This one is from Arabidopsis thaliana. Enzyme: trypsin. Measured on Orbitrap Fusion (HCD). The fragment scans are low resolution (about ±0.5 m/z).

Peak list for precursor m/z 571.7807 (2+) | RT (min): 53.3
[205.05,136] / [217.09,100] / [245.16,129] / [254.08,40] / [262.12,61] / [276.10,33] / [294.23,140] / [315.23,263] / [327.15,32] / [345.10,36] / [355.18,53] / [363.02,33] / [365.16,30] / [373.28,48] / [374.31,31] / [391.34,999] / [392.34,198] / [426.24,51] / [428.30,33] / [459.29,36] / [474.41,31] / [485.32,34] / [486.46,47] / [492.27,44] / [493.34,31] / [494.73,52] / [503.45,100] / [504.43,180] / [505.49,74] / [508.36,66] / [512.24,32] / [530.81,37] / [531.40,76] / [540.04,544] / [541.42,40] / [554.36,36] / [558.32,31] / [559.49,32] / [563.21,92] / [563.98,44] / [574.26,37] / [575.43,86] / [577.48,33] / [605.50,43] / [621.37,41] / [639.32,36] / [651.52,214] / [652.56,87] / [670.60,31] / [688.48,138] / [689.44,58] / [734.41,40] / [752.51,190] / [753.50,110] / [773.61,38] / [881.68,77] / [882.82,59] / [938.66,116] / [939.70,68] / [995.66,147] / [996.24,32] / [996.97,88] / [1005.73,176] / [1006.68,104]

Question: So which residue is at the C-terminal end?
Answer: The residue is lysine (K).

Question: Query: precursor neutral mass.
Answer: The calculation (m/z − 1.00728) × 2 returns 1141.547 Da.

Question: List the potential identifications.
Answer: M[+15.9949]GGETFLPFK
Est. probability: 99%

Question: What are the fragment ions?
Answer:
| m/z | ion |
|---|---|
| 205.05 | b2 |
| 245.16 | b3-NH3 |
| 262.12 | b3 |
| 294.23 | y2 |
| 373.28 | b4-H2O |
| 391.34 | y3 |
| 392.34 | y3 13C |
| 486.46 | y4-H2O |
| 492.27 | b5 |
| 504.43 | y4 |
| 505.49 | y4 13C |
| 563.21 | prec-H2O++ |
| 621.37 | b6-H2O |
| 639.32 | b6 |
| 651.52 | y5 |
| 652.56 | y5 13C |
| 734.41 | b7-H2O |
| 752.51 | y6 |
| 753.50 | y6 13C |
| 881.68 | y7 |
| 938.66 | y8 |
| 939.70 | y8 13C |
| 995.66 | y9 |

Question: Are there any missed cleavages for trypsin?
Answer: None present.

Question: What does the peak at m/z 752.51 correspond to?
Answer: Ion: y6. m/z: 752.51. Corresponds to the last 6 residues (TFLPFK), charge 1+.

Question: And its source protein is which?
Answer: Serine--tRNA ligase, cytoplasmic (At5g27470, Q39230), residues 427 to 436; the same sequence is also encoded elsewhere (other genes: 1).

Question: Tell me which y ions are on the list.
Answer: y2, y3, y4, y5, y6, y7, y8 and y9.